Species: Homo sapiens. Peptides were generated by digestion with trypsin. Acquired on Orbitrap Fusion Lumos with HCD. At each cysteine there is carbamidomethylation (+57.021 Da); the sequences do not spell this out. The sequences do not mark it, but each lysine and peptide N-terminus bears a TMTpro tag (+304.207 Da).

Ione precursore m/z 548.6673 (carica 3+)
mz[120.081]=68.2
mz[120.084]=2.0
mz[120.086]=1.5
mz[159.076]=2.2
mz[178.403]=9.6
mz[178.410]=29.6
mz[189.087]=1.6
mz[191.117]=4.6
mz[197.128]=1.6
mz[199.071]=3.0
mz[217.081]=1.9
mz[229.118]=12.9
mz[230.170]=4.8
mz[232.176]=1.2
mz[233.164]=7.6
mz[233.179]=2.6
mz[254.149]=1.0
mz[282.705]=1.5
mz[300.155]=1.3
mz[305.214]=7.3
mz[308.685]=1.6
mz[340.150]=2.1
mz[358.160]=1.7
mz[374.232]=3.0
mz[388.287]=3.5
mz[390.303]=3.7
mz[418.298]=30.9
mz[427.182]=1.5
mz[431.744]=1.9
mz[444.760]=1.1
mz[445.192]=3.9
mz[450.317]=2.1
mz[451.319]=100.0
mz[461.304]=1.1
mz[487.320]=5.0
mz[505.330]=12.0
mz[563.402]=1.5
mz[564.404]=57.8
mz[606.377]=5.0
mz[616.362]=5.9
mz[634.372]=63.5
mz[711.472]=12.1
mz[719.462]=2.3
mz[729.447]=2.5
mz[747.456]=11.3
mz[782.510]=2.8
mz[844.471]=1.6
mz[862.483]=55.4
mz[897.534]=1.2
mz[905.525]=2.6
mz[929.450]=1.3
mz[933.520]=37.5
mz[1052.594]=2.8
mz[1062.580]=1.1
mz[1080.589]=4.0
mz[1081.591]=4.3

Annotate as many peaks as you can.
y1: 451.319
y2: 564.404
y2^2+: 282.705
y3: 711.472
y4: 782.510
y5: 897.534
b1: 418.298
b2: 505.330
b3: 634.372
b4: 747.456
b5: 862.483
b6: 933.520
b7: 1080.589
b2-H2O: 487.320
b3-H2O: 616.362
b4-H2O: 729.447
b5-H2O: 844.471
b7-H2O: 1062.580
a1: 390.303
a3: 606.377
a4: 719.462
a6: 905.525
a7: 1052.594
int SE-CO: 189.087
int SE-H2O: 199.071
int SE: 217.081
int LD: 229.118
int LDA: 300.155
int ELD-H2O: 340.150
int ELD: 358.160
int SELD: 445.192
imm F: 120.081
whole tag: 305.214
b7 M+1: 1081.591

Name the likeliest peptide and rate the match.
ISELDAFLK, very high, 99%

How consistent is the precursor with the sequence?
m/z (calc) = 548.6670; error = +0.6 ppm.

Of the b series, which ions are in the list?
b1, b2, b3, b4, b5, b6 and b7.

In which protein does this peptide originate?
Proteasome activator complex subunit 1 (PSME1, Q06323), residues 37 to 45.